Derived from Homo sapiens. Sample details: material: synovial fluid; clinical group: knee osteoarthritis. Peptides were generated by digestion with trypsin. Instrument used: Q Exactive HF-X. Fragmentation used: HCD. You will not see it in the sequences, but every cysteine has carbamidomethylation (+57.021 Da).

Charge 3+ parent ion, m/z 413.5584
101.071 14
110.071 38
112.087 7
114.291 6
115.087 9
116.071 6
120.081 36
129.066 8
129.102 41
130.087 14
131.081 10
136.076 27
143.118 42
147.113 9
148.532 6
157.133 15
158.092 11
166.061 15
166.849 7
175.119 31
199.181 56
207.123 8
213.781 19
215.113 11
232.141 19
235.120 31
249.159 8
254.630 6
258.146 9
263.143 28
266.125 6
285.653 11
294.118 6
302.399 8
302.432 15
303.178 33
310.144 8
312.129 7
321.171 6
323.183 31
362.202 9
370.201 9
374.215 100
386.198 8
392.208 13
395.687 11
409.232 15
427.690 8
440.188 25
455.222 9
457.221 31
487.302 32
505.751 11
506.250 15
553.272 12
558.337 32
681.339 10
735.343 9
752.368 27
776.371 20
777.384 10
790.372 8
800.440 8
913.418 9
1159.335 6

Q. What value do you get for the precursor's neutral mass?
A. Neutral mass = 3 × (m/z − 1.00728) = 1237.653 Da.

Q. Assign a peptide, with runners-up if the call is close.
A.
- SSHQLQALAAGR (prob. 99%)

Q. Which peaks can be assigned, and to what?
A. 175.119: y1, 232.141: y2, 303.178: y3, 374.215: y4, 487.302: y5, 558.337: y6, 312.129: b3, 440.188: b4, 553.272: b5, 681.339: b6, 752.368: b7, 158.092: y1-NH3, 215.113: y2-NH3, 294.118: b3-H2O, 735.343: b7-NH3, 101.071: Q immonium, 110.071: H immonium, 112.087: R-NH3 immonium

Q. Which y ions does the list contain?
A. y1, y2, y3, y4, y5 and y6.